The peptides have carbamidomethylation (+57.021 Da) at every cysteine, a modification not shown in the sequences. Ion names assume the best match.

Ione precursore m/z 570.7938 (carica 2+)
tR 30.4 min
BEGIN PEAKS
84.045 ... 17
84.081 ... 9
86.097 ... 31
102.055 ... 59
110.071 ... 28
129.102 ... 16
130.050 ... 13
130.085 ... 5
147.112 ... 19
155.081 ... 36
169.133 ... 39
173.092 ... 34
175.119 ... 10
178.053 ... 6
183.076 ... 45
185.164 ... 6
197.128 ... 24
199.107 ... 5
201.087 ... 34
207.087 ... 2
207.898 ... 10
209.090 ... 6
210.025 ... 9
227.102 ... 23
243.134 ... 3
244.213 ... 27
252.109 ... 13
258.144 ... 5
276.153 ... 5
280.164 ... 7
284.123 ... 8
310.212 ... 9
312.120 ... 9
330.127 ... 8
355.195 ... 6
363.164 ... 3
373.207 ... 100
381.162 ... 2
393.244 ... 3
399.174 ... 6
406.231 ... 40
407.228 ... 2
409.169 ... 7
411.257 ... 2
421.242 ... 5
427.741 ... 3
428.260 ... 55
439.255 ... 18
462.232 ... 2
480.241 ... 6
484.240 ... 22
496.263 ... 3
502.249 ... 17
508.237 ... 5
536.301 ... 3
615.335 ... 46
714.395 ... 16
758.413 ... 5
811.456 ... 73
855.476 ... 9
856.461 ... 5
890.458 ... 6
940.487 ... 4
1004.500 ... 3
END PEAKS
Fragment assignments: y1 = 147.112 | y2 = 276.153 | y3 = 373.207 | y4 = 502.249 | y5 = 615.335 | y6 = 714.395 | y7 = 811.456 | y7²⁺ = 406.231 | y8 = 940.487 | b2 = 201.087 | b3 = 330.127 | y1-H2O = 129.102 | y1-NH3 = 130.085 | y2-H2O = 258.144 | y3-H2O = 355.195 | y4-H2O = 484.240 | y8-NH3²⁺ = 462.232 | b2-H2O = 183.076 | b3-H2O = 312.120 | b4-H2O = 409.169 | b5-H2O = 508.237 | a1 = 102.055 | a2 = 173.092 | PV-CO internal = 169.133 | PV internal = 197.128 | EP-CO internal = 199.107 | EP-H2O internal = 209.090 | EP internal = 227.102 | LE internal = 243.134 | PVL internal = 310.212 | EPVL internal = 439.255 | imm. E-H2O = 84.045 | imm. K-NH3 = 84.081 | imm. L/I = 86.097
Candidate sequences:
1. EAEPVLEPEK (confidence 99%)
Elemental formula: C50H81N11O19
Monoisotopic mass: 1139.5710 Da
Mass error: +1.8 ppm
Matched intensity: 72%
Protein match: GTPase Obg (obgE, A0A9R0P366)
Precursor neutral mass: 1139.573 Da
Order not fixed by the main ion series: E1-A2

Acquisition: The origin of the sample is Amycolatopsis mediterranei S699. Conditions of this sample: material: cells. Digestion: trypsin. Mass spectrometer: Q Exactive.